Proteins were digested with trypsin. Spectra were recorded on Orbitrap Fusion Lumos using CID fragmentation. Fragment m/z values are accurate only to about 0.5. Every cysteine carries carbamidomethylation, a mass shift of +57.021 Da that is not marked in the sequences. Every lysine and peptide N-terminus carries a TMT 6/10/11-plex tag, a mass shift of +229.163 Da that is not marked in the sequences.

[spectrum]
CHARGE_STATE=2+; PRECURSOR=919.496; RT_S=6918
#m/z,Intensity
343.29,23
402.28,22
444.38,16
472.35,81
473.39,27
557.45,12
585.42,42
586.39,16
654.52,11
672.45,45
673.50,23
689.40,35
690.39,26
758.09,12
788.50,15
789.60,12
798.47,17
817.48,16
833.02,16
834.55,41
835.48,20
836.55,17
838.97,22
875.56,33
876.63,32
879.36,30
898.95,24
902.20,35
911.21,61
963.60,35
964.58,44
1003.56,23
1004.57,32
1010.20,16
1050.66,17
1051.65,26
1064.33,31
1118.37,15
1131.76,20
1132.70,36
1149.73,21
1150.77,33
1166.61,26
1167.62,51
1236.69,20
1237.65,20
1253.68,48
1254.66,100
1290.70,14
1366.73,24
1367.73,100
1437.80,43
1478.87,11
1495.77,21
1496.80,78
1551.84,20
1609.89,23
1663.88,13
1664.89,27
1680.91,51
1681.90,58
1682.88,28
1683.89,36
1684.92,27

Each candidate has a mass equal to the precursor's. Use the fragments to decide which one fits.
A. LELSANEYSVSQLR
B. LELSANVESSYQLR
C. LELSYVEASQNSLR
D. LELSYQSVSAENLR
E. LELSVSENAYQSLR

D - LELSYQSVSAENLR. Tally of matched b and y ions: 12 for A, 9 for B, 11 for C, 19 for D and 9 for E.

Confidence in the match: secure
Ion assignments: y3 +NLR (402.28) | y6 +SAE (689.40) | y7 +V (788.50) | y8 +S (875.56) | y9 +Q (1003.56) | y10 +Y (1166.61) | y11 +S (1253.68) | y12 +L (1366.73) | y13 +E (1495.77) | b1 +L (343.29) | b2 +E (472.35) | b3 +L (585.42) | b4 +S (672.45) | b5 +Y (835.48) | b6 +Q (963.60) | b7 +S (1050.66) | b8 +V (1149.73) | b9 +S (1236.69) | b13 (1663.88) | b4-H2O (654.52) | b5-H2O (817.48) | b8-H2O (1131.76) | b8-NH3 (1132.70) | b10-NH3 (1290.70) | a2 (444.38) | a3 (557.45) | b2 isotope (473.39) | b3 isotope (586.39) | b4 isotope (673.50)